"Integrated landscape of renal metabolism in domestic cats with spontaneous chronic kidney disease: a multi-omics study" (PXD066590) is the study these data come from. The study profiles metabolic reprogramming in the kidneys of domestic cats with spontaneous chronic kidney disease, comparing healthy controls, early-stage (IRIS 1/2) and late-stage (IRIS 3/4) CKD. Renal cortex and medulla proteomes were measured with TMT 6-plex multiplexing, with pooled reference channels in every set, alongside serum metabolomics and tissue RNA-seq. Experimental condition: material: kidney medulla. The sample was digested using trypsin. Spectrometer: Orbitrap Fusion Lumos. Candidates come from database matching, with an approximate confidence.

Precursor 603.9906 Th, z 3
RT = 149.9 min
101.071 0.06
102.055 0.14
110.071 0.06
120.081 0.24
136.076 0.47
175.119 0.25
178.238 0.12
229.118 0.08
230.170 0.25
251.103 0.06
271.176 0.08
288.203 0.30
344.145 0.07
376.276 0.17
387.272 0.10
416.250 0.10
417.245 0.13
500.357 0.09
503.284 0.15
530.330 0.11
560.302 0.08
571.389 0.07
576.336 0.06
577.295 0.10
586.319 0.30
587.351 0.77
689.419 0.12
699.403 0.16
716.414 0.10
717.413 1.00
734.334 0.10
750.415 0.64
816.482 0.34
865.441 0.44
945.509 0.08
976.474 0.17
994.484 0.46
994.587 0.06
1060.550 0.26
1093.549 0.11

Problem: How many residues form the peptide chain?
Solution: It contains 13 residues.

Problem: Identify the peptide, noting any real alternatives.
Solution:
* (tmt)-WSTLVEDYGLELR | 99%

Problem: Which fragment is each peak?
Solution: immonium E 102.055 | immonium Y 136.076 | y1 175.119 | int(VE) 229.118 | intact tag 230.170 | y2-NH3 271.176 | y2 288.203 | int(VED) 344.145 | b1 416.250 | y3 417.245 | b2 503.284 | y4 530.330 | a3 576.336 | b3-H2O 586.319 | y5 587.351 | a4 689.419 | b4-H2O 699.403 | b4 717.413 | y6 750.415 | b5 816.482 | y7 865.441 | y8-H2O 976.474 | y8 994.484 | b7 1060.550 | y9 1093.549

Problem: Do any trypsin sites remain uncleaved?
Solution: Zero.

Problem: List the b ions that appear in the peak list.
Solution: b1, b2, b4, b5 and b7.